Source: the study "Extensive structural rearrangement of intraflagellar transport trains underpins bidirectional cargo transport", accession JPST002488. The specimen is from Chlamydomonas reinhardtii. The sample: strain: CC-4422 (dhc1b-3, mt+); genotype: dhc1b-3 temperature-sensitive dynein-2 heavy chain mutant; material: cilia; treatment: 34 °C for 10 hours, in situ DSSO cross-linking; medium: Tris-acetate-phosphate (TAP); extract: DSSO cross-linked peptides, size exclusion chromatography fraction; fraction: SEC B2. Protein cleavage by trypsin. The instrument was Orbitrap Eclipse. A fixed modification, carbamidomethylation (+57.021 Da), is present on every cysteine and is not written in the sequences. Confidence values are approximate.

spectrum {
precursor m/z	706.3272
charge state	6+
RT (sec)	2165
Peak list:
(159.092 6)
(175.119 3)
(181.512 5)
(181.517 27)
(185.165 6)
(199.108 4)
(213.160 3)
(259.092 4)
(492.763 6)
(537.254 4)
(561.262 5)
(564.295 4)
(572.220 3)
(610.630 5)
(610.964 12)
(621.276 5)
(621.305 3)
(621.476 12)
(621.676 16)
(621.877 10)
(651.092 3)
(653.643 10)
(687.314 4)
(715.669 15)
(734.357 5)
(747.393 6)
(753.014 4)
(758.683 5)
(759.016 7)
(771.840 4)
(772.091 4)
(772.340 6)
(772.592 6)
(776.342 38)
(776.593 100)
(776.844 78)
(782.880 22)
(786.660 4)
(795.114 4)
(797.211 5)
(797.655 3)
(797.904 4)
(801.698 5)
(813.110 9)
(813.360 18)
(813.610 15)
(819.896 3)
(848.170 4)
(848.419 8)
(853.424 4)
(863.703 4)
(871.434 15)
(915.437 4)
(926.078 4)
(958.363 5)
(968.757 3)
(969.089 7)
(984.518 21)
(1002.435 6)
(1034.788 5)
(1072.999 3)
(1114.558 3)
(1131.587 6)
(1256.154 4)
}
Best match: VLGMNGDLALFPTEEDQEEWEAGHPPEDHELCGINKR, 0.90
Elemental formula: C182H274N50O63S2 | Calculated monoisotopic mass: 4231.9215 Da | Cleavages seen: 17 of 36 | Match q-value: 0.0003 | Source protein: MIR domain-containing protein (CHLRE_16g665450v5, A0A2K3CTW4) | Location: 2571-2607 | Species: Chlamydomonas reinhardtii | Residues the ladder does not order: V1-L2, G3-D7, L8-A9, E14-Q17, A22-H24, P26-E27, D28-L31, C32-K36
Ions assigned:
imm(W) 159.092
y(1) 175.119
a(2) 185.165
b(2) 213.160
internal PTEED 572.220
y(16)^3 610.630
y(10)^2 621.305
y(17)^3 653.643
b(7) 687.314
y(18)^3 715.669
y(12)^2 734.357
y(6) 747.393
y(19)^3 758.683
y(19)^3 isotope 759.016
y(13)^2 782.880
y(20)^3 801.698
b(9)-18 853.424
b(9) 871.434
y(16)^2 915.437
y(24)^3 968.757
y(24)^3 isotope 969.089
b(10) 984.518
y(25)^3 1002.435
y(26)^3 1034.788
y(18)^2 1072.999
b(11)-17 1114.558
b(11) 1131.587